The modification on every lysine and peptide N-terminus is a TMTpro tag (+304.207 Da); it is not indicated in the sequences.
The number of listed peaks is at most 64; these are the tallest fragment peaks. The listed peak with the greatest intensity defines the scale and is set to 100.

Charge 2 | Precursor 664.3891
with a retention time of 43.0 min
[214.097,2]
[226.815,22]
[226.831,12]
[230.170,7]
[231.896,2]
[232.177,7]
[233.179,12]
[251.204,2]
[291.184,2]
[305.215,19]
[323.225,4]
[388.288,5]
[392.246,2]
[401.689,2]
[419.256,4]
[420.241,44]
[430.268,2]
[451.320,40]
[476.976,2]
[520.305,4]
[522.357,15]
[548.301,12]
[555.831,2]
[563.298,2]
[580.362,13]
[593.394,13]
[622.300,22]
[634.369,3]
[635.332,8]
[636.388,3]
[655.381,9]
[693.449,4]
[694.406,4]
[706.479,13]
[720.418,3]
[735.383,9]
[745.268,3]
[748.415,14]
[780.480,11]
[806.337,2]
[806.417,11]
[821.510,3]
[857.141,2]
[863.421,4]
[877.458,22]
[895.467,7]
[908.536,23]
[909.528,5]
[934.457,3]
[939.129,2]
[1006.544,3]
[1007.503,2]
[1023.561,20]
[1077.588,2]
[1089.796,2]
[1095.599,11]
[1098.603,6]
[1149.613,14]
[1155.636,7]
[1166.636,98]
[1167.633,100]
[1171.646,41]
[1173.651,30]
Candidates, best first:
#1 N(deam)SDIAAK [very strong, 99%]
Modified residues: deamidation on N1 | Precursor error: -0.3 ppm | Matched intensity: 31% | Backbone bonds with an ion: 6 of 6 | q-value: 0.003 | Neutral mass: 1326.764 Da | Stretches of unproven order: none
Peak identities:
451.320 → y1
522.357 → y2
593.394 → y3
706.479 → y4
821.510 → y5
908.536 → y6
420.241 → b1
622.300 → b3
735.383 → b4
806.417 → b5
877.458 → b6
392.246 → a1
655.381 → precursor-H2O++
305.215 → tag ion

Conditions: The digestion used trypsin. Spectra from Orbitrap Fusion Lumos.